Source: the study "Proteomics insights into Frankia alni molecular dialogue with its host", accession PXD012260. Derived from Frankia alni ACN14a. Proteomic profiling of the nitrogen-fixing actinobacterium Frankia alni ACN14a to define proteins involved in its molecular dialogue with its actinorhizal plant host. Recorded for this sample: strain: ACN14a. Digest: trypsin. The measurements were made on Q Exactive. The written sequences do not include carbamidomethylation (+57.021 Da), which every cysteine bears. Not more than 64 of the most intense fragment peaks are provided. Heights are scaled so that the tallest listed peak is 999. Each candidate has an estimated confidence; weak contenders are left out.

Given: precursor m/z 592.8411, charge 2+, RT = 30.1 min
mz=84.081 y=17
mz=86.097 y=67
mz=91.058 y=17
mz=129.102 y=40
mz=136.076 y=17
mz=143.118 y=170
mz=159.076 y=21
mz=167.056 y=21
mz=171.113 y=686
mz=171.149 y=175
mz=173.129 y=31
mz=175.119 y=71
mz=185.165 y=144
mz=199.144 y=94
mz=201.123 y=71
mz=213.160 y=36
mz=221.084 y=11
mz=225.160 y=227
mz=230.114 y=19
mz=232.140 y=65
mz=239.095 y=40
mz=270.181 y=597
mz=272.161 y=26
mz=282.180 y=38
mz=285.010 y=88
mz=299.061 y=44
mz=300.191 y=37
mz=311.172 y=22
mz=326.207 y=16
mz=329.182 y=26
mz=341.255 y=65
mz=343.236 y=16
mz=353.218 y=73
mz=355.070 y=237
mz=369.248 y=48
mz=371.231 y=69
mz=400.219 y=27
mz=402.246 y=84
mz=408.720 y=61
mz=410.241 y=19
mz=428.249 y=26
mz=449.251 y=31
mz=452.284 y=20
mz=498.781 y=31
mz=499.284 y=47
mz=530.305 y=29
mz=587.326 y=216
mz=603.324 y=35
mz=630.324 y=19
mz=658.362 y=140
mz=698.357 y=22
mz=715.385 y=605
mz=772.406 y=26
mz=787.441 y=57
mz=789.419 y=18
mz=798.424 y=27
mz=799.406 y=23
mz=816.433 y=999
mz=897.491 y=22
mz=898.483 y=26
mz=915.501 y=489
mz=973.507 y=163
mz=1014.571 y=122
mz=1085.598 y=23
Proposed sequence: VAVVTGAGQGLGR, confident
Modified residues: none
Calculated mass: 1183.6673 Da
Mass error: +0.3 ppm
Explained intensity: 78%
Backbone bonds with an ion: 11 of 12
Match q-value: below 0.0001
Protein: Short-chain dehydrogenase, SDR family (FRAAL0321, Q0RTV1)
Position in protein: 15-27
Organism: Frankia alni
Measured neutral mass: 1183.668 Da
Labelled peaks: 86.10 = immonium L/I, 143.12 = a2, 159.08 = int(TG), 171.11 = b2, 171.15 = int(VV-CO), 173.13 = int(VT-CO), 175.12 = y1, 199.14 = int(VV), 201.12 = int(VT), 230.11 = int(TGA), 232.14 = y2, 270.18 = b3, 282.18 = int(VVT-H2O), 300.19 = int(VVT), 329.18 = int(VTGA), 341.26 = a4, 369.25 = b4, 371.23 = int(AVVT), 402.25 = y4, 408.72 = y9(2+), 449.25 = y10-H2O(2+), 452.28 = b5-H2O, 498.78 = y11-H2O(2+), 530.31 = y5, 587.33 = y6, 658.36 = y7, 698.36 = y8-NH3, 715.39 = y8, 798.42 = y9-H2O, 799.41 = y9-NH3, 816.43 = y9, 897.49 = y10-H2O, 898.48 = y10-NH3, 915.50 = y10, 1014.57 = y11, 1085.60 = y12